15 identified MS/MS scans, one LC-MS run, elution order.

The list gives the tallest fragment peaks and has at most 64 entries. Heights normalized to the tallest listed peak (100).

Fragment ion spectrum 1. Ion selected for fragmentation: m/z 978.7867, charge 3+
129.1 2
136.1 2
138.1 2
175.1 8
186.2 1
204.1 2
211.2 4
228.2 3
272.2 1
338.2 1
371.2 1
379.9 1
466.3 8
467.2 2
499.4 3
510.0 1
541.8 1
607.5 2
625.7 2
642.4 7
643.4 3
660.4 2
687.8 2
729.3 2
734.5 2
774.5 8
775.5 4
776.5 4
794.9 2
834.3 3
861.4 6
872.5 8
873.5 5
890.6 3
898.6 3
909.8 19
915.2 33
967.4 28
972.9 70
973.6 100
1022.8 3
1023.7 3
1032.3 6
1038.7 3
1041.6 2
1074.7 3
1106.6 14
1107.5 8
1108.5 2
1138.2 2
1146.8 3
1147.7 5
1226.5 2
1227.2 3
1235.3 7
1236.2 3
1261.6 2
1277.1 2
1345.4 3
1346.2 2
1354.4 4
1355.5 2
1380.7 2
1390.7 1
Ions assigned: y1+ +R = 175.1, y2+ +Y = 338.2, y3+ +K = 466.3, y7+ = 872.5, y15++ = 915.2, y23++ = 1354.4, b2+ +AR = 228.2, b6+ = 642.4, b7+ +S = 729.3, b10+ +FDD = 1106.6, b18++ = 1032.3, b22++ = 1235.3, b2-NH3+ = 211.2, a5+ = 499.4, immonium Y = 136.1, y3+ isotope = 467.2, b6+ isotope = 643.4, y7+ isotope = 873.5, b10+ isotope = 1107.5
Top hit: ARPTTDSFDDYPPRRGDDSFGDKYR
Match confidence: 90%

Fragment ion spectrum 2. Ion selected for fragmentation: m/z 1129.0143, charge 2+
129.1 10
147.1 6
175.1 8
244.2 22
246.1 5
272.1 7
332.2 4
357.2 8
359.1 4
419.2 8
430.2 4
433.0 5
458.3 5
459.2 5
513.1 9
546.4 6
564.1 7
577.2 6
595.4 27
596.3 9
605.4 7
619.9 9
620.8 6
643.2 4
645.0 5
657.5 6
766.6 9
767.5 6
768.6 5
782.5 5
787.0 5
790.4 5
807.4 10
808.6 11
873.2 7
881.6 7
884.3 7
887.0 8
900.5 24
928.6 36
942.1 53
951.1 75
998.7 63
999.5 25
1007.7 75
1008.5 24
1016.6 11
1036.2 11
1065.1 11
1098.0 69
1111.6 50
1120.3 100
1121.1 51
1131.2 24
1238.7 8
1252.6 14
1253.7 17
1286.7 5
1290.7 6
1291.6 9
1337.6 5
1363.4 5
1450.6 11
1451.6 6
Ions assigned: y1+ +K = 147.1, y3+ +LP = 357.2, y4+ +T = 458.3, y5+ +H = 595.4, y7+ +PD = 807.4, y12+ = 1286.7, b2+ +RD = 272.1, b3+ +S = 359.1, b4+ +A = 430.2, b8+ = 884.3, b14+ = 1450.6, b17++ +PDH = 900.5, b18++ +T = 951.1, b19++ +L = 1007.7, y7-NH3+ = 790.4, a1+ or y1-H2O+ = 129.1, y2+ or a2+ = 244.2, parent-H2O++ = 1120.3, y5+ isotope = 596.3, b14+ isotope = 1451.6
Top hit: RDSAYGSFSTCSSTPDHTLPK
Match confidence: 99%

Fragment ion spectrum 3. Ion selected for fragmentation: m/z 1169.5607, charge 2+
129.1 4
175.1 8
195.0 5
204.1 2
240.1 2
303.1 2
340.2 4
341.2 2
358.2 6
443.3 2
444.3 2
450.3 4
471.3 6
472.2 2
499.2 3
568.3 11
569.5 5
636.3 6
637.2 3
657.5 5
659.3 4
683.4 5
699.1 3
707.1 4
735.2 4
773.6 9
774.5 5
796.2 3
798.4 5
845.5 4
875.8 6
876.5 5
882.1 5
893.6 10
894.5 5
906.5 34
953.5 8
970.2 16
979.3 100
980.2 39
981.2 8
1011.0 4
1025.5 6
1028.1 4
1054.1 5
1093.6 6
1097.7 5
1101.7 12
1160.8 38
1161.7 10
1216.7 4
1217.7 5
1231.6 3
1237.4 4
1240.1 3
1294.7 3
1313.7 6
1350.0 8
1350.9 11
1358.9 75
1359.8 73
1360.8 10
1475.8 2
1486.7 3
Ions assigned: y1+ +R = 175.1, y2+ +K = 303.1, y3+ +F = 450.3, y5+ +SV = 636.3, y8+ +GTV = 893.6, y10+ +HA = 1101.7, y11+ +D = 1216.7, y13+ +QM = 1475.8, y20++ = 1054.1, y21++ +S = 1097.7, b8+ = 735.2, b13+ = 1237.4, y8-NH3+ = 876.5, b10-H2O+ = 845.5, a3+ = 204.1, parent-H2O++ = 1160.8, y5+ isotope = 637.2, y8+ isotope = 894.5
Top hit: GSSSSESLGAQMDHAGTVSVFKR
Match confidence: 99%

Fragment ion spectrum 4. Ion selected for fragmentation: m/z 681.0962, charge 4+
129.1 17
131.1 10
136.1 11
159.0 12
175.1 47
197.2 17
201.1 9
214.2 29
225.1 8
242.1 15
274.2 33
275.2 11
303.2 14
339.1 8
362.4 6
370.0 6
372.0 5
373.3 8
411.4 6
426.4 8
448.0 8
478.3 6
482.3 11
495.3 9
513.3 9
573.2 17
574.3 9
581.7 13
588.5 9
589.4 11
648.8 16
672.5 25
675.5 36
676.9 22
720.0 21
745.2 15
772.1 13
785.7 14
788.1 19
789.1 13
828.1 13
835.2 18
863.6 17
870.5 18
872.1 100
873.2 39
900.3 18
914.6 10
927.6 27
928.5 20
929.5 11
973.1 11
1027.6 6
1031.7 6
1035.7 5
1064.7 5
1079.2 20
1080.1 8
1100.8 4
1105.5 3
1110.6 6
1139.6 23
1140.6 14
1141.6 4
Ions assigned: y1+ +R = 175.1, y5+ = 573.2, y8+ +SPL = 870.5, y11+ +PGD = 1139.6, y15++ = 788.1, y17++ +PA = 872.1, y17+++ = 581.7, y21++ = 1105.5, b2+ +QI = 242.1, b3+ +P = 339.1, b5+ +SS = 513.3, b2-NH3+ = 225.1, b5-H2O+ = 495.3, a2+ = 214.2, parent-H2O++++ = 676.9, y11+ isotope = 1140.6
Top hit: QIPSSPLQQPASPNHPGDSPLPTEAR
Match confidence: 90%

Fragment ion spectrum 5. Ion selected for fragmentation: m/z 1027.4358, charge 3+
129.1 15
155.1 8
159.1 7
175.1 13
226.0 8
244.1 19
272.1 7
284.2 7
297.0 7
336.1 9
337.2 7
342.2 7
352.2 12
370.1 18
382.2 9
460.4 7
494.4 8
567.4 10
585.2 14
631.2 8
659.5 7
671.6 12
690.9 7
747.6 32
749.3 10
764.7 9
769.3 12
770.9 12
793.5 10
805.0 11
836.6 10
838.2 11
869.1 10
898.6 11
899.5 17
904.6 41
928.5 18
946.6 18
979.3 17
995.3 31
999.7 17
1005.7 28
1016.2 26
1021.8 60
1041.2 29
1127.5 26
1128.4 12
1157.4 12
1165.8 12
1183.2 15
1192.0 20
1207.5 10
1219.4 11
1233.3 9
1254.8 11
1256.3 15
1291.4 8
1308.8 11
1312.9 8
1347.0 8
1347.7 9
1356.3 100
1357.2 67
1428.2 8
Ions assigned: y1+ +R = 175.1, y7+ = 749.3, y10++ +LRD = 567.4, y14++ = 747.6, y15++ +D = 805.0, y19++ = 1041.2, y22++ +EGD = 1192.0, y23++ +E = 1256.3, y25++ +PC = 1356.3, y25+++ = 904.6, y27++ +GS = 1428.2, b2+ +GP = 155.1, b3+ +A = 226.0, b5+ +GS = 370.1, b5-H2O+ = 352.2, a5+ = 342.2, parent-H2O+++ = 1021.8
Top hit: GPAGSPCEEGDDVEEDGTSDLRDEASSVTR
Match confidence: 90%

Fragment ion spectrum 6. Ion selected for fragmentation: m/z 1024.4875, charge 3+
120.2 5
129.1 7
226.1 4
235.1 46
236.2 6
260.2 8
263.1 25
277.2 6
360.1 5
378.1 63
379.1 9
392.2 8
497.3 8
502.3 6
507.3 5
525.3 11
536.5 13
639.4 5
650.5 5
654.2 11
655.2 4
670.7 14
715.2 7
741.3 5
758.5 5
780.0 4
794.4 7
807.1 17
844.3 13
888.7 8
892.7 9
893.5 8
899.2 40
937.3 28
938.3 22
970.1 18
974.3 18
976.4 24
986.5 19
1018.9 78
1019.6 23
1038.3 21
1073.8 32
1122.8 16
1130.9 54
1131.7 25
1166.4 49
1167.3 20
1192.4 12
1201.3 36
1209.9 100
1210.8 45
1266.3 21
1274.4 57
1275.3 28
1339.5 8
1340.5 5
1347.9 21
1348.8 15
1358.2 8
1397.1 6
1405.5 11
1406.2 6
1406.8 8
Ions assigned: y2+ +LK = 260.2, y4+ +NK = 502.3, y5+ +H = 639.4, y8++ +REF = 536.5, y10++ +ID = 650.5, y11++ +E = 715.2, y15++ = 974.3, y16++ +Q = 1038.3, y17++ +A = 1073.8, y18++ +N = 1130.9, y19++ +A = 1166.4, y20++ +S = 1209.9, y20+++ = 807.1, y21++ +E = 1274.4, y22++ +F = 1347.9, y22+++ = 899.2, y23++ +D = 1405.5, y23+++ = 937.3, y24+++ +F = 986.5, b2+ +DF = 263.1, b3+ +D = 378.1, b4+ +F = 525.3, b5+ +E = 654.2, b6+ +S = 741.3, b23++ = 1406.8, y1-H2O+ = 129.1, b3-H2O+ = 360.1, b4-H2O+ = 507.3, b7-H2O+ = 794.4, a2+ = 235.1, parent-H2O+++ = 1018.9, immonium F = 120.2, b3+ isotope = 379.1, b5+ isotope = 655.2
Top hit: DFDFESANAQFNKEEIDREFHNKLK
Match confidence: 99%

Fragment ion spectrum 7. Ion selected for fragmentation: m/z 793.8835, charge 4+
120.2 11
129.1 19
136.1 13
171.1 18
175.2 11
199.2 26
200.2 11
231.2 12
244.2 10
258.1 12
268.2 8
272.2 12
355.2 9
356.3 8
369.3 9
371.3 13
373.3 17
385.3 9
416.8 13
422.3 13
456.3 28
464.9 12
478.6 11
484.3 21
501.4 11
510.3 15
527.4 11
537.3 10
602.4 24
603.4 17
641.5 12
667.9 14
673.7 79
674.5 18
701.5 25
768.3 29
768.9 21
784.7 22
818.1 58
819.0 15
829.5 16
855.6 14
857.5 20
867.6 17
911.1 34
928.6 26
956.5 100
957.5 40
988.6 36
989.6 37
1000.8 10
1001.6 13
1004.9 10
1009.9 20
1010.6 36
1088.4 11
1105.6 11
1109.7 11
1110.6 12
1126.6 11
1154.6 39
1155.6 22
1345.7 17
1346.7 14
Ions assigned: y1+ +R = 175.2, y2+ +P = 272.2, y3+ +T = 373.3, y4+ +H = 510.3, y11+ = 1345.7, y14++ +VSC = 818.1, y15++ +V = 867.6, y16++ +S = 911.1, y18++ +PT = 1009.9, b2+ +TE = 231.2, b5+ +QSR = 602.4, b8+ +PTG = 857.5, b9+ +V = 956.5, b10++ +P = 527.4, b11+ +T = 1154.6, b21++ = 1088.4, y3-H2O+ = 355.2, a8+ = 829.5, a11+ = 1126.6, y5+ or y17+++ = 641.5, y18+++ or y11++ = 673.7, immonium Y = 136.1, b9+ isotope = 957.5, b11+ isotope = 1155.6, y11+ isotope = 1346.7
Top hit: TEQSRPTGVPTPTSVVSCPSYEEVMHTPR
Match confidence: 99%

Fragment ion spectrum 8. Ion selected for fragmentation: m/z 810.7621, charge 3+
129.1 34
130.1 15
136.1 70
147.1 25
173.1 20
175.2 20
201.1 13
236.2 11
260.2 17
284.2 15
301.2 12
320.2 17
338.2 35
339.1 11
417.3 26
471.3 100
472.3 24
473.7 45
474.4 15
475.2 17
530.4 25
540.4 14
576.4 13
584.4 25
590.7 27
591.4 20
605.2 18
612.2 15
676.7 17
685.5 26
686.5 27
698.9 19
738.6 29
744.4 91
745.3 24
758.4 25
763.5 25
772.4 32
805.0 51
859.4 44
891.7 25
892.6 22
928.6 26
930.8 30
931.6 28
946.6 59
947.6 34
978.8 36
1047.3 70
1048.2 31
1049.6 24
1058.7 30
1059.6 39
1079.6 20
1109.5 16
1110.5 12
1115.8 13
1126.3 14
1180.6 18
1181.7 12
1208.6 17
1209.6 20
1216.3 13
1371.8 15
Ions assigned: y1+ +K = 147.1, y2+ +L = 260.2, y6+ = 763.5, y7+ +K = 891.7, y9+ +ST = 1079.6, y9++ = 540.4, y10+ +E = 1208.6, y10++ = 605.2, y11+ +Y = 1371.8, y11++ = 686.5, y16++ = 978.8, y17++ +H = 1047.3, y18++ +H = 1115.8, y18+++ = 744.4, b2+ +SL = 201.1, b3+ +H = 338.2, b4+ +H = 475.2, b7++ +TQE = 417.3, b8+ +L = 946.6, b8++ = 473.7, b9+ +L = 1059.6, b9++ = 530.4, b10++ +Y = 612.2, b11++ +E = 676.7, y1-H2O+ = 129.1, b3-H2O+ = 320.2, a2+ = 173.1, b5+ or y14+++ = 576.4, parent-H2O+++ = 805.0, immonium Y = 136.1, b8+ isotope = 947.6
Top hit: SLHHTQELLYESTKDFLQLK
Match confidence: 99%

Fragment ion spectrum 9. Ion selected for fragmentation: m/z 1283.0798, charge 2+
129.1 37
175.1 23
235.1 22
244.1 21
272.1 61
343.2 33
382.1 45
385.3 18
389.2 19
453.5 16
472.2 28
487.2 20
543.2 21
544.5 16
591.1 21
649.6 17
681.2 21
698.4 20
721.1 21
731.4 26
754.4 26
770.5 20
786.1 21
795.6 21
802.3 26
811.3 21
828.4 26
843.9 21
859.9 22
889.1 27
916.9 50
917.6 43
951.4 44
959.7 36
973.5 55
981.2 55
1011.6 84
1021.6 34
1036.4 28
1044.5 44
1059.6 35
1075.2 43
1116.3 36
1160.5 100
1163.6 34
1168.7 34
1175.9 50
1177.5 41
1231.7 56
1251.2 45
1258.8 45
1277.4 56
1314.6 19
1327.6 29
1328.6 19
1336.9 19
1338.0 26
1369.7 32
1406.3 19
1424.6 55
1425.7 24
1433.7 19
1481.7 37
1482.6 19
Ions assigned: y1+ +R = 175.1, y2+ +P = 272.1, y3+ +A = 343.2, y4+ +E = 472.2, y5+ +A = 543.2, y7+ +GM = 731.4, y8+ +A = 802.3, y11+ +GGG = 973.5, y12+ +A = 1044.5, y15+ +PGE = 1327.6, y16+ +P = 1424.6, y17+ +G = 1481.7, y23++ = 1036.4, b2+ +SM(+15.99) = 235.1, b3+ +F = 382.1, b6+ +LQM = 754.4, b7+ +G = 811.3, y15+ isotope = 1328.6, y16+ isotope = 1425.7, y17+ isotope = 1482.6
Top hit: SM(+15.99)FLQMGTTAGPPGEAGGGAGMAEAPR
Match confidence: 95%

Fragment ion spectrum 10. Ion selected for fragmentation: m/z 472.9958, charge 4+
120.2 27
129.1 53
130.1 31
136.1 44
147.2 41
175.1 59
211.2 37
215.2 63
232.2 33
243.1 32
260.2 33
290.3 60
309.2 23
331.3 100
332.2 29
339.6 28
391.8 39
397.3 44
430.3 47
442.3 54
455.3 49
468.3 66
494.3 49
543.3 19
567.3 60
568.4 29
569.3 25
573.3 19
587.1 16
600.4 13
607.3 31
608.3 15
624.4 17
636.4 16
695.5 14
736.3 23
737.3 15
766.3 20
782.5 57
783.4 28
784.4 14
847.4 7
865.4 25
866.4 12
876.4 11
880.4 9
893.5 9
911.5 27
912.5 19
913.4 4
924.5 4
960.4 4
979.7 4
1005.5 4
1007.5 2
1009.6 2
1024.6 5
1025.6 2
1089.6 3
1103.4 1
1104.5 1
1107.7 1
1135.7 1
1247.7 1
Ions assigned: y1+ +K = 147.2, y2+ +L = 260.2, y3+ +H = 397.3, y4+ +A = 468.3, y5+ +V = 567.3, y6+ +Q = 695.5, y7+ +S = 782.5, y7++ = 391.8, y8+ +E = 911.5, y9+ +L = 1024.6, b3+ +SDK = 331.3, b4+ +Y = 494.3, b5+ +I = 607.3, b6+ +E = 736.3, b7+ +E = 865.4, b9+ +LE = 1107.7, y1-H2O+ = 129.1, y9-NH3+ = 1007.5, b7-H2O+ = 847.4, b8-H2O+ = 960.4, b9-H2O+ = 1089.6, a2+ = 175.1, immonium Y = 136.1, y5+ isotope = 568.4, b5+ isotope = 608.3, y7+ isotope = 783.4, b7+ isotope = 866.4, y8+ isotope = 912.5, y9+ isotope = 1025.6
Top hit: SDKYIEELESQVAHLK
Match confidence: 99%

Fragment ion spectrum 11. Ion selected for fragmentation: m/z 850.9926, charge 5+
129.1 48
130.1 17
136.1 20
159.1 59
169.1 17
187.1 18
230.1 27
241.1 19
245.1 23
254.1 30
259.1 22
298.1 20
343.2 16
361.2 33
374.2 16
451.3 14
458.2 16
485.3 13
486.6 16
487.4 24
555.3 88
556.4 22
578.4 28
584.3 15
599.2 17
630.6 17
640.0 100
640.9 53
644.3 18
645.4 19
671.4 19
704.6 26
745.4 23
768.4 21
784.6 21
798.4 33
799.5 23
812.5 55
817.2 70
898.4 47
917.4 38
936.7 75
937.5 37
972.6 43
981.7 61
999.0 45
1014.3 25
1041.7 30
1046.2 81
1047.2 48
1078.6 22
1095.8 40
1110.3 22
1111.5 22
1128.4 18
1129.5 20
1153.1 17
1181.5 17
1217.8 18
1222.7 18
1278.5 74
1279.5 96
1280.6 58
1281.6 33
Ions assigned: y5+ = 555.3, y7+ +QD = 798.4, y12++ = 704.6, y14++ +PK = 817.2, y18++ = 1046.2, y19++ +V = 1095.8, y21++ +DE = 1217.8, y23+++ +EE = 898.4, y24+++ +D = 936.7, b2+ +TK = 230.1, b3+ +M = 361.2, b6+ +PGE = 644.3, b10+ = 1129.5, b3-H2O+ = 343.2, y4+ or b4+ = 458.2, y26+++ or y9-NH3+ = 1041.7, immonium W = 159.1, y5+ isotope = 556.4
Top hit: TKMPGEVQEEEWDEEDEVEEEAPKPDHFIQDPAVLR
Match confidence: 90%

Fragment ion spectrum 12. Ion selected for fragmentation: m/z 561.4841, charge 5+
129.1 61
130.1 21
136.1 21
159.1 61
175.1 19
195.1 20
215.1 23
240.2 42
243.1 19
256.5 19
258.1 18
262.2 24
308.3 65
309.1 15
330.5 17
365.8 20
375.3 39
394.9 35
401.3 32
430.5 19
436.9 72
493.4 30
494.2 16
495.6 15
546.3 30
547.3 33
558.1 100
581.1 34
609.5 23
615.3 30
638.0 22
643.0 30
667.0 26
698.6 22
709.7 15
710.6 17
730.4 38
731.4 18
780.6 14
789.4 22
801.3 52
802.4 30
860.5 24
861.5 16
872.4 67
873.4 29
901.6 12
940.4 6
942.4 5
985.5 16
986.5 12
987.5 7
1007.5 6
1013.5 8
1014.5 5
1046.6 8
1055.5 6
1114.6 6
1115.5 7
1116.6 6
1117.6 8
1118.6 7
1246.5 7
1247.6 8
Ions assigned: y1+ +R = 175.1, y2+ +S = 262.2, y3+ +L = 375.3, y5+ +CH = 615.3, y5++ = 308.3, y6+ +D = 730.4, y6++ = 365.8, y7+ +A = 801.3, y7++ = 401.3, y8+ +A = 872.4, y8++ = 436.9, y9+ +L = 985.5, y9++ = 493.4, y10+ +E = 1114.6, y12++ +GL = 643.0, y16+++ = 581.1, y18+++ +AW = 667.0, y19+++ +E = 709.7, b2++ +QQ = 129.1, b5-H2O+ = 546.3, b5-NH3+ = 547.3, b8-NH3+ = 860.5, b9-NH3+ = 1046.6, b10-NH3+ = 1117.6, b11-NH3+ = 1246.5, parent-H2O^5 = 558.1, immonium W = 159.1, y6+ isotope = 731.4, y7+ isotope = 802.4, b8-NH3+ isotope = 861.5, y8+ isotope = 873.4, y9+ isotope = 986.5, b10-NH3+ isotope = 1118.6
Top hit: QQLGHIEAWAEKQGLELAADCHLSR
Match confidence: 99%

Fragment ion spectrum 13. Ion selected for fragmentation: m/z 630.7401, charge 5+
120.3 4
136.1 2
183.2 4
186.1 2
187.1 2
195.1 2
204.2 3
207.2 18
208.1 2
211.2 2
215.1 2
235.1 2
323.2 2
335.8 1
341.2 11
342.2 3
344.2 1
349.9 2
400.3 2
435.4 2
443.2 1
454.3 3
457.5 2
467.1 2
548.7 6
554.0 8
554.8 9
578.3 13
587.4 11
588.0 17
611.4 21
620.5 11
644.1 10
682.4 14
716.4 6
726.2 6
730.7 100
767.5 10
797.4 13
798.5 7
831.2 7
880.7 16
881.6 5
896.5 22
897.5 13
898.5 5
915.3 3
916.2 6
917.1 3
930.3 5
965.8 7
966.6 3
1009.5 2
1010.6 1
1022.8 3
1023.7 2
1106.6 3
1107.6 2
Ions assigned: y2+ +GK = 204.2, y3+ +H = 341.2, y4+ +I = 454.3, y6+ +DL = 682.4, y7+ +D = 797.4, y8+ +V = 896.5, y9+ +L = 1009.5, y10+ +P = 1106.6, y10++ = 554.0, b6++ = 349.9, b14++ = 831.2, b15++ +V = 880.7, b15+++ = 587.4, b16++ +V = 930.3, b16+++ = 620.5, b18++ +AN = 1022.8, y2-H2O+ = 186.1, immonium F = 120.3, y7+ isotope = 798.5, y8+ isotope = 897.5, y10+ isotope = 1107.6
Top hit: RVFGTHTTQKELFDVVANPLVDDLIHGK
Match confidence: 99%

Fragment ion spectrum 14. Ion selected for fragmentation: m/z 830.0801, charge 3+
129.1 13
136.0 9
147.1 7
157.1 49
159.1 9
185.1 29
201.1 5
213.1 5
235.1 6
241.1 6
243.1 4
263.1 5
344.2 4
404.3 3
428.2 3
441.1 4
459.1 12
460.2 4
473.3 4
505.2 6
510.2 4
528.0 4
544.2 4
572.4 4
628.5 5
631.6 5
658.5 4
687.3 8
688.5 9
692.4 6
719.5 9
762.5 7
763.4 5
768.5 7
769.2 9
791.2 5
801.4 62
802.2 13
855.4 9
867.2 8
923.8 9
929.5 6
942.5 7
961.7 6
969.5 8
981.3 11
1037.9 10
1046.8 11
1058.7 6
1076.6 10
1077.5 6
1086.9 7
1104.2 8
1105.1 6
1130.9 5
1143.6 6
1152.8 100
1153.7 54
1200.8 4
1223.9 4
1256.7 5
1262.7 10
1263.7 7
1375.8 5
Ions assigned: y1+ +K = 147.1, y4+ +SGL = 404.3, y5+ +T = 505.2, y7+ +TI = 719.5, y9+ +NK = 961.7, y10+ +D = 1076.6, y11+ +W = 1262.7, y12+ +L = 1375.8, y12++ = 688.5, y15++ +DIE = 867.2, y16++ +I = 923.8, y17++ +D = 981.3, y18++ +M = 1046.8, y19++ +D = 1104.2, y20++ +P = 1152.8, y21+++ +P = 801.4, b2+ +SP = 185.1, y1-H2O+ = 129.1, y10-H2O+ = 1058.7, b5-H2O+ = 510.2, a2+ = 157.1, y18-H2O++ or y18-NH3++ = 1037.9, immonium W = 159.1, y10+ isotope = 1077.5, y11+ isotope = 1263.7
Top hit: SPPDMDIDIELWDNKTITSGLK
Match confidence: 99%

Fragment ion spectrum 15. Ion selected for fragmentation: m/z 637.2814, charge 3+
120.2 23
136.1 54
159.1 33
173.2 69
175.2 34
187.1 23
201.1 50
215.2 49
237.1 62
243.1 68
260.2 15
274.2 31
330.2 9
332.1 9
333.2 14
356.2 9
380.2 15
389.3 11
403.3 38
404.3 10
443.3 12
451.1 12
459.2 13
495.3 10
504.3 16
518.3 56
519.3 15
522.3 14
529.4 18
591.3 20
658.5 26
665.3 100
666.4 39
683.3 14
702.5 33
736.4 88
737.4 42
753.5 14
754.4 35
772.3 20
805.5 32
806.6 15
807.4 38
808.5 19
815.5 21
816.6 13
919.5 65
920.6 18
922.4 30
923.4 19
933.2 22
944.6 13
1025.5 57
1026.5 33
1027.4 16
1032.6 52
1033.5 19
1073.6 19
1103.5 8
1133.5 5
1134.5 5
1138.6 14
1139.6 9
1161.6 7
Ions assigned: y1+ +R = 175.2, y2+ +V = 274.2, y3+ +E = 403.3, y4+ +D = 518.3, y5+ +F = 665.3, y5++ = 333.2, y6+ +A = 736.4, y7+ +A = 807.4, y8+ +D = 922.4, y9+ +C = 1025.5, y10+ +L = 1138.6, b3+ +TYD = 380.2, b4+ +A = 451.1, b5+ +A = 522.3, b7+ +SY = 772.3, b8++ +L = 443.3, b10+ +CD = 1103.5, b6-H2O+ = 591.3, a2+ = 237.1, b5-H2O+ or y9-H2O++ = 504.3, b14++ or b7-H2O+ = 754.4, immonium F = 120.2, immonium Y = 136.1, y3+ isotope = 404.3, y4+ isotope = 519.3, y5+ isotope = 666.4, y6+ isotope = 737.4, y7+ isotope = 808.5, y8+ isotope = 923.4, y9+ isotope = 1026.5, y10+ isotope = 1139.6
Top hit: TYDAASYLCDAAFDEVR
Match confidence: 99%

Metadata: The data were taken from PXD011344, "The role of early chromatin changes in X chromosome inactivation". The sample originates from Mus musculus. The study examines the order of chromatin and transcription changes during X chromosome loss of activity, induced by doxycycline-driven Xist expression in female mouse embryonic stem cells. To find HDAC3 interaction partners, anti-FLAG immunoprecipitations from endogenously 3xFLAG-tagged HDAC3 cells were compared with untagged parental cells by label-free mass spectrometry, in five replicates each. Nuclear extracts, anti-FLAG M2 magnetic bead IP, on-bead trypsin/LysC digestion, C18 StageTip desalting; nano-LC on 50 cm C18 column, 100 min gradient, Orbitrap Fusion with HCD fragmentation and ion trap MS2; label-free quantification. Conditions of this sample: strain: TX1072 female embryonic stem cell line or derived clone; material: embryonic stem cell nuclear extract; extract: anti-FLAG immunoprecipitation, on-bead digest. The peptides come from proteins digested with trypsin. The instrument in this experiment was Orbitrap Fusion; ions were fragmented by HCD. Fragment tolerance: 0.5 m/z.